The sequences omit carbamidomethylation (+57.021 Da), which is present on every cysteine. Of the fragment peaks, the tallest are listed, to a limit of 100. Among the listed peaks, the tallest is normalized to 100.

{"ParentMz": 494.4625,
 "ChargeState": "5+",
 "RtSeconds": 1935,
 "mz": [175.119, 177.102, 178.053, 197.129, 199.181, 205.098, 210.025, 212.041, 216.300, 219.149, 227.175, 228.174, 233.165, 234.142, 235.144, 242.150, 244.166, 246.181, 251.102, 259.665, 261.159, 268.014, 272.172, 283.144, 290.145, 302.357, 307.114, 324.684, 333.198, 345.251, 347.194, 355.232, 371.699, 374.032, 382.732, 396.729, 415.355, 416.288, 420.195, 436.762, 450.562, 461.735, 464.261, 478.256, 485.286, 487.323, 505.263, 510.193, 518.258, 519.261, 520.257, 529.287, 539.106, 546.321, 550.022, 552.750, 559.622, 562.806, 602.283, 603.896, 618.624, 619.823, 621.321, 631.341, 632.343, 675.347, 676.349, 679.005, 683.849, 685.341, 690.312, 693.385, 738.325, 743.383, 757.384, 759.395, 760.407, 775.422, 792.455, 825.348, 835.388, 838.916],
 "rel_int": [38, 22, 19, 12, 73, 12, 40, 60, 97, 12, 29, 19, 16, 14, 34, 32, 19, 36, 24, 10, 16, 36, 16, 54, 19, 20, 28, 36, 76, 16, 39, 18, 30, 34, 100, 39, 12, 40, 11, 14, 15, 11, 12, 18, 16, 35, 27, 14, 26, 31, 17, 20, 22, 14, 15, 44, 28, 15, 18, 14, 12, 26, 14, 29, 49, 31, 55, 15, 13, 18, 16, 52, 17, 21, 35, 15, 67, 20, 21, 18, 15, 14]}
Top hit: KRGFGFVYFQNHDAADKAAVVK
Estimated confidence: 99%
Elemental formula: C114H170N32O30
Monoisotopic mass: 2467.2761 Da
Precursor error: +0.0 ppm
Backbone bonds with an ion: 13 of 21
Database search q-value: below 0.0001
Observed mass: 2467.276 Da
Order taken from the database: K1-G5, H12-D13, A14-D16, V21-K22
What each peak is:
m/z 242.15: AAV internal
m/z 244.17: y5 2+
m/z 246.18: y2
m/z 345.25: y3
m/z 347.19: b6 2+
m/z 396.73: b7 2+
m/z 416.29: y4
m/z 436.76: y9 2+
m/z 478.26: b8 2+
m/z 487.32: y5
m/z 505.26: y14 3+
m/z 529.29: b5-NH3
m/z 546.32: b5
m/z 559.62: y15 3+
m/z 562.81: y11 2+
m/z 618.62: b16 3+
m/z 619.82: y12 2+
m/z 675.35: y13-NH3 2+
m/z 676.35: b6-NH3
m/z 683.85: y13 2+
m/z 693.39: b6
m/z 757.38: y14 2+
m/z 775.42: b7-NH3
m/z 792.46: b7
m/z 838.92: y15 2+
Looks chimeric with: LLQLVEDR (2+, m/z 493.29): y1 175.12, b2 227.18, y2 290.15, b3 355.23, y4 518.26, y5 631.34, y6 759.40

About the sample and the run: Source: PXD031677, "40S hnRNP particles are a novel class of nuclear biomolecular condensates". The origin of the sample is Homo sapiens. Digested with trypsin.